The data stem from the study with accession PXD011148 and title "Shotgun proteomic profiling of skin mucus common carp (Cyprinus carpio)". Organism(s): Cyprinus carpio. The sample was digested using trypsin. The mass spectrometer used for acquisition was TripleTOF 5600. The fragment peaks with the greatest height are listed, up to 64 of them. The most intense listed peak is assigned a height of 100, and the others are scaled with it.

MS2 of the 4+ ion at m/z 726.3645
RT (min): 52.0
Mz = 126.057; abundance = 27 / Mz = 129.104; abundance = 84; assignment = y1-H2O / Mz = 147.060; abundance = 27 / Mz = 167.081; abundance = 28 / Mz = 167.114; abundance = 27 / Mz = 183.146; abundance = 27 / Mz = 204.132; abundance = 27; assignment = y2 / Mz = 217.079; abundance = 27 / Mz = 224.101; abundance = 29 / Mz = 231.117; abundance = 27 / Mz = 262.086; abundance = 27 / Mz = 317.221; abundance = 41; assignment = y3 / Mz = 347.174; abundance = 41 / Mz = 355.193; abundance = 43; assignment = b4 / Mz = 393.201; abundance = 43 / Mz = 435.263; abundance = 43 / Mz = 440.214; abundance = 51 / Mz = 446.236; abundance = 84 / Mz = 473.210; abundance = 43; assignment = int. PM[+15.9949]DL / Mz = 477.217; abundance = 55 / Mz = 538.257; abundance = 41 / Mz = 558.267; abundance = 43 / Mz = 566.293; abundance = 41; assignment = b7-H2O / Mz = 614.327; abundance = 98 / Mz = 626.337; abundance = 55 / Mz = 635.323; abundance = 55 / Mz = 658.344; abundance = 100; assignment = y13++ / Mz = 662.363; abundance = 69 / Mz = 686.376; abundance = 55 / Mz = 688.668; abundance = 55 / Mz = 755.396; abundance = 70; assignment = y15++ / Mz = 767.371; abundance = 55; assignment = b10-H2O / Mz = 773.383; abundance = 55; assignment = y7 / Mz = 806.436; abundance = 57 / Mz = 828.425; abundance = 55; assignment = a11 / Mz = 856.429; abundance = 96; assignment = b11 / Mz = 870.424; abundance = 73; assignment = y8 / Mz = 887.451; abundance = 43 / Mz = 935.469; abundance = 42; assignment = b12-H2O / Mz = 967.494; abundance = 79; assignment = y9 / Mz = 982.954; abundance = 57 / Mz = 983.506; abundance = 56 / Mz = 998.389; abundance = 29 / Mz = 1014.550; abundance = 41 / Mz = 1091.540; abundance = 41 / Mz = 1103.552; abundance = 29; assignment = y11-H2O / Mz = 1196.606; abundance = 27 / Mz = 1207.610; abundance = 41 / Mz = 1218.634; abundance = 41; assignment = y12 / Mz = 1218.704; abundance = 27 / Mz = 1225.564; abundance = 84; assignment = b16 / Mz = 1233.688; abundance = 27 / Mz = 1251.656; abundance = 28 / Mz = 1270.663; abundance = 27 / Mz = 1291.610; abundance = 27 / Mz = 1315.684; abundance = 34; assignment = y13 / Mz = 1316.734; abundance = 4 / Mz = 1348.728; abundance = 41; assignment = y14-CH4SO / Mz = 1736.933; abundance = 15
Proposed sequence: TGPVASASGGAPSGGAPAPPPPGPPPPPM[+15.9949]DLGK
Posterior probability: 90%
Formula: C128H200N34O41S
Monoisotopic mass: 2901.4331 Da
Error: -1.4 ppm
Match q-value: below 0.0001
Protein match: Adenylyl cyclase-associated protein (cap1, A0A8C2G6A6)
Protein positions: 207-239
Taxon: Cyprinus carpio
Measured neutral mass: 2901.429 Da